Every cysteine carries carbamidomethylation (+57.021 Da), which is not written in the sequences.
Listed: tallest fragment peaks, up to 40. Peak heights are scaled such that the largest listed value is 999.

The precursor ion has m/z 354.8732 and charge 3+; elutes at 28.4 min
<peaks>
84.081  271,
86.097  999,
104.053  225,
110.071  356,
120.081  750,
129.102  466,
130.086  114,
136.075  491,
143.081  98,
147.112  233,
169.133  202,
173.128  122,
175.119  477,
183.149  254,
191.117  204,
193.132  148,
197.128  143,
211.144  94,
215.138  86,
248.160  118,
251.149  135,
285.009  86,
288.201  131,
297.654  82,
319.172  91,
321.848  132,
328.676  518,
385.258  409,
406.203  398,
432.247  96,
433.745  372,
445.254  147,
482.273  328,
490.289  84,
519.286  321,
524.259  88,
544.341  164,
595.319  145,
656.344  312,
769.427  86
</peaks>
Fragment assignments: 175.119 (y1); 319.172 (y3); 406.203 (y4); 519.286 (y5); 656.344 (y6); 328.676 (y6²⁺); 769.427 (y7); 433.745 (y8²⁺); 482.273 (y9²⁺); 321.848 (y9³⁺); 197.128 (b2); 169.133 (a2); 183.149 (internal-PI-CO); 211.144 (internal-PI); 251.149 (internal-IH); 445.254 (internal-PPIH); 86.097 (imm. L/I); 110.071 (imm. H)
Suggested sequence: VPPIHLSGSR [99%]
Theoretical neutral mass: 1061.5982 Da; Precursor error: -0.4 ppm; Explained intensity: 54%; Protein match: Eukaryotic translation initiation factor 4 gamma 3-like (A0A7M6UG08); Position in protein: 688-697; Measured neutral mass: 1061.598 Da

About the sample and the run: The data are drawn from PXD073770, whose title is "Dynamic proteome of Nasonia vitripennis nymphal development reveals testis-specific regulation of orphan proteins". The material is from Nasonia vitripennis. Digestion was done with trypsin. Acquired on Q Exactive HF.